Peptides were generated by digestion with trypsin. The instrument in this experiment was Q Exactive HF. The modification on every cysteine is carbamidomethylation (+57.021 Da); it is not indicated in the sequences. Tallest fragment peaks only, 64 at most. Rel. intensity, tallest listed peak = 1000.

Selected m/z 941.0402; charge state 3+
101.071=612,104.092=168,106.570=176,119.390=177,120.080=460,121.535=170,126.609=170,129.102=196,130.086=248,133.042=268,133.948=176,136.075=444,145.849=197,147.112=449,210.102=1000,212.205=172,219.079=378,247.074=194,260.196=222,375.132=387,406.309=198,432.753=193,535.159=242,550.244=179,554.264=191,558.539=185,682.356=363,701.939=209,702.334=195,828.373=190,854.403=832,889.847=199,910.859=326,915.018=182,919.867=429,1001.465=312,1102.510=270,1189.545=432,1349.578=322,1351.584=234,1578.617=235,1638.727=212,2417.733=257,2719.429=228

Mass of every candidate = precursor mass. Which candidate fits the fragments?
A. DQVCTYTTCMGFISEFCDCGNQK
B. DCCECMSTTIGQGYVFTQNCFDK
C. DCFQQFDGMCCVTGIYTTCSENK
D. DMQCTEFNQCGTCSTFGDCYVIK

Answer: D
b and y ions matched in the spectrum: 1 for A, 1 for B, 1 for C and 11 for D.

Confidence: 99%
Peaks accounted for: imm(Q) (101.071), imm(F) (120.080), y1-H2O (129.102), y1-NH3 (130.086), imm(C(cam)) (133.042), imm(Y) (136.075), y1 (147.112), a2 (219.079), b2 (247.074), y2 (260.196), b3 (375.132), b4 (535.159), y5 (682.356), y7 (854.403), y15-NH3++ (889.847), y8 (1001.465), y9 (1102.510), y10 (1189.545), y11 (1349.578)